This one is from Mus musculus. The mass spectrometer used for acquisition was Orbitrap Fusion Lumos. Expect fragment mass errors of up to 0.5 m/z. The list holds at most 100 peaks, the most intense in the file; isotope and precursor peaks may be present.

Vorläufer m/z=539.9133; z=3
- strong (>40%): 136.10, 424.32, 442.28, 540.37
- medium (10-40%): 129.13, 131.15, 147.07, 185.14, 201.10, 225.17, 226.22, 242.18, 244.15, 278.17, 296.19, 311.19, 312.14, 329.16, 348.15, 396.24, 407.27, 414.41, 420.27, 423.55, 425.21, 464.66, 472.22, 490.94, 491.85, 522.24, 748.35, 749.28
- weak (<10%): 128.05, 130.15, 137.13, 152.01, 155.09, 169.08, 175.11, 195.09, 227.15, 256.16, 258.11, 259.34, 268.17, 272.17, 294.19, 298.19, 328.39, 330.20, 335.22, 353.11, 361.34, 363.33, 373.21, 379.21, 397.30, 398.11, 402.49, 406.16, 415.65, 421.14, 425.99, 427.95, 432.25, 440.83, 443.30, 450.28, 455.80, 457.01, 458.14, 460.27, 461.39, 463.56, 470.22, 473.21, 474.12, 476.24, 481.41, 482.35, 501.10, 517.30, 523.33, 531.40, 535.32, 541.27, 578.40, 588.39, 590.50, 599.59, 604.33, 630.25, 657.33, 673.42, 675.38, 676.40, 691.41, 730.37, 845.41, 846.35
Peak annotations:
423.55,y8 2+ or y9-H3PO4 2+
748.35,y8-H3PO4
420.27,y4 or b4
472.22,y9 2+
175.11,y1
675.38,b7
588.39,b6
691.41,y7-H3PO4
845.41,y9-H3PO4
604.33,y6-H3PO4
535.32,y5
673.42,b15-H3PO4 2+
Likeliest peptide: KPPPPASPGSS[+79.9663]DSSAR
Match probability: 50%
Runners-up: KPPPPAS[+79.9663]PGSSDSSAR (25%); KPPPPASPGS[+79.9663]SDSSAR (20%)
Protein match: Microtubule-associated protein 1S (Map1s, Q8C052)
Position in protein: 678-693
Taxon: Mus musculus